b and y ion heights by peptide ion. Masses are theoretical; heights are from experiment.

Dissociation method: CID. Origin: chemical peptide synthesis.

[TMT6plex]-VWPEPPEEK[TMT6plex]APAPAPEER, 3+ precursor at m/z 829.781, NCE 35
301.151: 7 = y5(2+)
304.162: 7 = y2
329.239: 16 = b1
515.318: 20 = b2
530.257: 4 = y4
612.371: 1 = b3
647.869: 13 = y10(2+)
698.347: 9 = y6
712.391: 14 = y11(2+)
741.413: 27 = b4
769.384: 2 = y7
775.935: 16 = b9(2+)
776.912: 7 = y12(2+)
811.453: 20 = b10(2+)
859.980: 2 = b11(2+)
866.437: 25 = y8
873.965: 100 = y14(2+)
895.498: 13 = b12(2+)
937.474: 7 = y9
938.486: 7 = y15(2+)
979.543: 12 = b14(2+)
987.013: 46 = y16(2+)
1064.561: 4 = b7
1080.052: 38 = y17(2+)
1092.591: 22 = b16(2+)
1157.112: 11 = b17(2+)
1193.604: 3 = b8
1294.732: 2 = y10
1746.922: 1 = y14

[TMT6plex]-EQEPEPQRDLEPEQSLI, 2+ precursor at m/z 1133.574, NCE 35
359.213: 11 = b1
460.277: 3 = y4
487.271: 18 = b2
589.319: 6 = y5
612.315: 2 = b8(2+)
616.314: 58 = b3
669.828: 17 = b9(2+)
686.372: 27 = y6
712.873: 1 = y12(2+)
713.367: 6 = b4
726.370: 10 = b10(2+)
777.394: 11 = y13(2+)
790.891: 77 = b11(2+)
815.415: 8 = y7
825.920: 2 = y14(2+)
839.418: 8 = b12(2+)
842.409: 62 = b5
890.442: 7 = y15(2+)
903.939: 63 = b13(2+)
928.499: 4 = y8
939.462: 2 = b6
954.471: 12 = y16(2+)
967.968: 68 = b14(2+)
1011.484: 72 = b15(2+)
1043.526: 2 = y9
1068.026: 96 = b16(2+)
1199.627: 6 = y10
1223.622: 8 = b8
1338.649: 41 = b9
1424.738: 52 = y12
1451.733: 13 = b10
1553.781: 7 = y13
1580.775: 100 = b11
1650.833: 48 = y14
1779.876: 3 = y15
1806.871: 4 = b13
1907.935: 5 = y16

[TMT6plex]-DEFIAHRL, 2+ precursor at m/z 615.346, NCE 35
248.653: 3 = y4(2+)
288.203: 4 = y2
345.197: 32 = b1
425.262: 8 = y3
471.748: 12 = b6(2+)
474.240: 25 = b2
496.299: 14 = y4
549.798: 100 = b7(2+)
609.383: 6 = y5
621.308: 11 = b3
734.392: 21 = b4
756.452: 28 = y6
805.429: 40 = b5
885.494: 34 = y7
942.488: 13 = b6

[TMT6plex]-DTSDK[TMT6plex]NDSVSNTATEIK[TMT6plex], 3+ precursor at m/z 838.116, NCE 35
345.197: 8 = b1
376.276: 19 = y1
446.245: 2 = b2
489.360: 23 = y2
503.284: 4 = b5(2+)
533.277: 2 = b3
560.306: 7 = b6(2+)
617.819: 100 = b7(2+)
618.402: 71 = y3
648.304: 43 = b4
661.335: 22 = b8(2+)
697.372: 7 = y11(2+)
710.870: 28 = b9(2+)
719.450: 27 = y4
754.386: 12 = b10(2+)
790.487: 21 = y5
811.407: 15 = b11(2+)
861.931: 19 = b12(2+)
891.535: 10 = y6
897.450: 15 = b13(2+)
933.023: 49 = y13(2+)
947.973: 10 = b14(2+)
990.536: 3 = y14(2+)
1005.562: 8 = b5
1012.495: 25 = b15(2+)
1034.052: 3 = y15(2+)
1069.037: 16 = b16(2+)
1084.576: 15 = y16(2+)
1092.610: 16 = y8
1191.678: 2 = y9
1234.632: 4 = b7
1278.710: 31 = y10
1393.737: 2 = y11
1420.732: 1 = b9
1507.764: 2 = b10

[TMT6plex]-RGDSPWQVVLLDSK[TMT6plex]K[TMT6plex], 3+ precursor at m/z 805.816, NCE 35
367.270: 3 = y2(2+)
371.706: 5 = b5(2+)
376.276: 37 = y1
386.271: 14 = b1
410.786: 100 = y3(2+)
443.293: 5 = b2
464.746: 3 = b6(2+)
468.300: 7 = y4(2+)
524.842: 3 = y5(2+)
528.775: 32 = b7(2+)
558.320: 64 = b3
578.309: 37 = b8(2+)
581.384: 10 = y6(2+)
630.918: 8 = y7(2+)
645.352: 10 = b4
680.452: 7 = y8(2+)
684.385: 42 = b10(2+)
733.534: 15 = y2
740.927: 20 = b11(2+)
798.441: 3 = b12(2+)
820.566: 36 = y3
837.521: 3 = y10(2+)
841.957: 5 = b13(2+)
928.484: 10 = b6
929.564: 46 = y12(2+)
935.593: 34 = y4
987.077: 7 = y13(2+)
1015.588: 14 = y14(2+)
1020.586: 31 = b14(2+)
1048.677: 25 = y5
1056.542: 5 = b7
1155.611: 7 = b8
1161.761: 22 = y6
1254.679: 7 = b9
1260.829: 10 = y7
1359.898: 3 = y8
1367.763: 5 = b10
1480.847: 3 = b11
1595.874: 36 = b12

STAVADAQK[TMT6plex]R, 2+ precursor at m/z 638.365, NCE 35
260.124: 14 = b3
359.193: 14 = b4
423.753: 23 = y5(2+)
430.230: 5 = b5
459.272: 23 = y6(2+)
508.806: 41 = y7(2+)
532.377: 14 = y2
544.325: 68 = y8(2+)
545.257: 9 = b6
551.309: 9 = b9(2+)
594.849: 23 = y9(2+)
616.294: 100 = b7
660.435: 9 = y3
731.473: 50 = y4
846.500: 45 = y5
917.537: 73 = y6
1016.605: 14 = y7
1087.642: 9 = y8
1101.610: 45 = b9

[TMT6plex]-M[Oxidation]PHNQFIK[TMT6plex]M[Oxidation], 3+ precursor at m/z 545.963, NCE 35
166.053: 4 = y1
306.162: 6 = b3(2+)
363.184: 38 = b4(2+)
377.206: 6 = b1
392.235: 4 = y4(2+)
427.213: 94 = b5(2+)
456.265: 2 = y5(2+)
474.258: 4 = b2
500.747: 100 = b6(2+)
513.286: 40 = y6(2+)
523.311: 66 = y2
557.289: 15 = b7(2+)
611.317: 30 = b3
630.342: 4 = y8(2+)
636.395: 45 = y3
725.360: 6 = b4
735.918: 13 = b8(2+)
783.464: 38 = y4
911.522: 6 = y5
1025.565: 2 = y6

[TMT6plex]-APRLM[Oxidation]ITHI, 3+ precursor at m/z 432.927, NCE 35
132.102: 2 = y1
269.161: 3 = y2
277.684: 1 = b3(2+)
301.207: 1 = b1
407.744: 2 = b5(2+)
450.260: 2 = y7(2+)
464.286: 3 = b6(2+)
483.293: 5 = y4
514.810: 25 = b7(2+)
583.339: 100 = b8(2+)

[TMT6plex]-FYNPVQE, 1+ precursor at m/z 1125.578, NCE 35
377.239: 11 = b1
472.240: 6 = y4
540.302: 24 = b2
586.283: 2 = y5
654.345: 100 = b3
749.346: 2 = y6
751.398: 21 = b4
850.466: 57 = b5
978.525: 91 = b6